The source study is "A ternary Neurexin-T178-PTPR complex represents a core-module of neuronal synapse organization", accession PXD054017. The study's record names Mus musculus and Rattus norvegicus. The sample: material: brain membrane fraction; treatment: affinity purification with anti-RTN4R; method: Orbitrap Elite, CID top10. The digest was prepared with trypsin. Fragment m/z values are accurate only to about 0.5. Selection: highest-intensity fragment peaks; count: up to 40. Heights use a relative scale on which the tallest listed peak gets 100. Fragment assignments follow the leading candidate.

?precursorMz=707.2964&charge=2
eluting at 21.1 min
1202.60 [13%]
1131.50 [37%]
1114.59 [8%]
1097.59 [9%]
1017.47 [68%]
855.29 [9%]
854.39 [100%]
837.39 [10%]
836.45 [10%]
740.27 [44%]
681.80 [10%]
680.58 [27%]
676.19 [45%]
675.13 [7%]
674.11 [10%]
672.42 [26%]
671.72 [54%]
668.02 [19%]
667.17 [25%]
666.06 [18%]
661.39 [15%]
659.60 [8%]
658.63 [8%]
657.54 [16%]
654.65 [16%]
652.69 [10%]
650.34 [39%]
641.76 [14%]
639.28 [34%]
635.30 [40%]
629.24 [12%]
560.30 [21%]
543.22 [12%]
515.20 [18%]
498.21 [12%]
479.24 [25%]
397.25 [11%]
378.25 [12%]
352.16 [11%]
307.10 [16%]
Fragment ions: 307.10 [y2 +C(cam)K], 378.25 [y3 +A], 479.24 [y4 +T], 639.28 [y5 +C(cam)], 740.27 [y6 +T], 854.39 [y7 +N], 1017.47 [y8 +Y], 1131.50 [y9 +N], 1202.60 [y10 +A], 650.34 [y11 2+ +P], 397.25 [b4], 560.30 [b5 +Y], 836.45 [y7-H2O], 837.39 [y7-NH3], 543.22 [b5-NH3], 855.29 [y7 13C]
Top hit: (cam)-GPANYNTC(cam)TAC(cam)K (prob. 0.80)
Precursor neutral mass: 1412.578 Da